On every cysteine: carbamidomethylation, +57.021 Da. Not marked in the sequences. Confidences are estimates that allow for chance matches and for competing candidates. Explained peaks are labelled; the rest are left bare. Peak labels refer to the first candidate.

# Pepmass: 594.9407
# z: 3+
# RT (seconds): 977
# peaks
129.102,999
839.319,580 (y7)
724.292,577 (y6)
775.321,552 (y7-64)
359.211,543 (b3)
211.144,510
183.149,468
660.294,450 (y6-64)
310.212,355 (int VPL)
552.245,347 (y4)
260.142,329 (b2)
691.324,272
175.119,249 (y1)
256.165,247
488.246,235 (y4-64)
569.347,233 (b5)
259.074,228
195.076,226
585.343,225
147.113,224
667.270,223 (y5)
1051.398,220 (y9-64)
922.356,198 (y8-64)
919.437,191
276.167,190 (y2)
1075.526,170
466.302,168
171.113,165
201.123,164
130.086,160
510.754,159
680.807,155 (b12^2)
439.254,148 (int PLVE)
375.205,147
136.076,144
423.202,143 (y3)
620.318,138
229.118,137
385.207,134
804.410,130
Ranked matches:
  MKVPLVEM(+15.99)DGDEM(+15.99)TR: high, 95%
Modifications: oxidation on M8 and oxidation on M13 | Precursor error: +0.3 ppm | Share of listed intensity explained: 51% | Source protein: Isocitrate dehydrogenase [NADP] (Cthe_0285, A3DC45) | Protein positions: 6-20 | Order not fixed by the main ion series: M1-K2, P4-L5, V6-M8

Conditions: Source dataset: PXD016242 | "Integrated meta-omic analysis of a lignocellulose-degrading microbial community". Experimental condition: organism: SEM1b microbial consortium (Ruminiclostridium thermocellum, Coprothermobacter proteolyticus, Methanothermobacter thermautotrophicus and others); material: cells from culture; medium: spruce cellulose medium; time: 13 h. Digestion of the proteins employed trypsin. Fragmentation was carried out by HCD, with Q Exactive as the instrument.